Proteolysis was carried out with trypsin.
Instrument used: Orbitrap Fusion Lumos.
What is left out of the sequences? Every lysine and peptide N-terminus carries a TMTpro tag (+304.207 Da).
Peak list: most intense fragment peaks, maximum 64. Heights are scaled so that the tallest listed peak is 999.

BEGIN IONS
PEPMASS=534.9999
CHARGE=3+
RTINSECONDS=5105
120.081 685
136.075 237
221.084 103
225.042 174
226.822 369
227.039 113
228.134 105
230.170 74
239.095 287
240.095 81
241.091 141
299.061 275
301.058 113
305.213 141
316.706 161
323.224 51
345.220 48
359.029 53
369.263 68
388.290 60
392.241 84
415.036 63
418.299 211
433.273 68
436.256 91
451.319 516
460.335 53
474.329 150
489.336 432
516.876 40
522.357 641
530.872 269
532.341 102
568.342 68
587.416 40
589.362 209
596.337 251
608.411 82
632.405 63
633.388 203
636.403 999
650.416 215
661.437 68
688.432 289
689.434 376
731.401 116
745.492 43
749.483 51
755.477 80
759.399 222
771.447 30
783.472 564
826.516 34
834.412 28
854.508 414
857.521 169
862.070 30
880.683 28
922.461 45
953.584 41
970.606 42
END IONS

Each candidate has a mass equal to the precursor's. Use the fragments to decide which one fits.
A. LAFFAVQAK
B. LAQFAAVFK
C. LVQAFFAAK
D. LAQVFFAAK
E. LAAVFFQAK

A, peptide LAFFAVQAK.

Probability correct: 0.99
Interpreted peaks:
y1	451.319
y2	522.357
y3	650.416
y4	749.483
b1	418.299
b2	489.336
b3	636.403
b4	783.472
b5	854.508
b6	953.584
y3-H2O	632.405
y3-NH3	633.388
a3	608.411
a4	755.477
a5	826.516
internal-VQ	228.134
immonium F	120.081
cleaved tag	305.213